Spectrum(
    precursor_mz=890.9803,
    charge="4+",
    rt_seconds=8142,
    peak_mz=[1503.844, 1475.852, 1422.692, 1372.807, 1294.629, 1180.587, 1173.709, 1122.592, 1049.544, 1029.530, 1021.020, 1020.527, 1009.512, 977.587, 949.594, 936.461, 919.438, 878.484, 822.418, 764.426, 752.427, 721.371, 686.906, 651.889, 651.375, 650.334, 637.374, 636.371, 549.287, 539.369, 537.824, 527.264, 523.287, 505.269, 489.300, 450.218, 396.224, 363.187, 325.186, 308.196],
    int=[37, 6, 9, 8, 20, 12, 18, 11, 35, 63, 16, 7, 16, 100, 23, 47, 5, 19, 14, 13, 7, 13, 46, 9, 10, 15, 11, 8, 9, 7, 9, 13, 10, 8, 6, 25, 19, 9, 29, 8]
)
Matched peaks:
363.187 → y3
450.218 → y4
549.287 → y5
650.334 → y6
721.371 → y7
822.418 → y8
936.461 → y9
1049.544 → y10
1180.587 → y11
1294.629 → y12
1422.692 → y13
1029.530 → y19^2
539.369 → b5
977.587 → b10
489.300 → b10^2
537.824 → b11^2
1173.709 → b12
1372.807 → b14
686.906 → b14^2
1503.844 → b15
752.427 → b15^2
919.438 → y9-NH3
1020.527 → y19-H2O^2
1021.020 → y19-NH3^2
949.594 → a10
1475.852 → a15
308.196 → internal PPL
325.186 → internal PVQ
396.224 → internal PVQA
523.287 → internal PPLSQ
527.264 → internal PVQAM
636.371 → internal PPLSQL
Top candidate: GLLVRPQGGVPVQAMPPLSQLQNMINTATVSSEK (0.99)
Elemental formula: C154H262N44O48S2
Mass error: +1.9 ppm
Explained intensity: 87%
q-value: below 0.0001

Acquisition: The sample was taken from Arabidopsis thaliana. Recorded for this sample: material: seedlings; time: 8 days growth, 6 h biotin labelling; medium: liquid medium; extract: streptavidin-purified biotinylated proteins, on-bead trypsin digest. Enzymatic digestion was performed using trypsin. Note that the instrument was Q Exactive Plus.